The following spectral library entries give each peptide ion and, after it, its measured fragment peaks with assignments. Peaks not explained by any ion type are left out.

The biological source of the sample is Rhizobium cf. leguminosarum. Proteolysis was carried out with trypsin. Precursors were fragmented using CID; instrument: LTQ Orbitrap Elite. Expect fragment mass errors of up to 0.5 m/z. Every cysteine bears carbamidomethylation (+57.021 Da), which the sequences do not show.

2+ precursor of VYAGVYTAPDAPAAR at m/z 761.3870
334.03 3 b3
391.03 8 b4
414.10 9 y4
462.17 10 a5
485.18 17 y5
486.10 3 y5 M+1
490.17 17 b5
491.15 4 b5 M+1
625.27 7 a6
630.31 5 y13++
653.28 14 b6
654.18 4 b6 M+1
697.28 100 y7
698.29 29 y7 M+1
726.28 6 a7
736.36 15 b7-H2O
737.29 4 b7-H2O M+1
752.35 5 p-H2O++
768.36 28 y8
769.36 9 y8 M+1
797.35 4 a8
807.35 24 b8-H2O
808.24 6 b8-H2O M+1
825.36 29 b8
826.29 15 b8 M+1
869.37 37 y9
870.43 9 y9 M+1
1014.52 6 y10-H2O
1032.47 67 y10
1033.47 31 y10 M+1
1108.55 6 b11
1109.40 3 b11 M+1
1131.52 6 y11
1188.62 8 y12
1189.62 3 y12 M+1
1259.62 5 y13
1260.57 3 y13 M+1
Confidence in the match: confident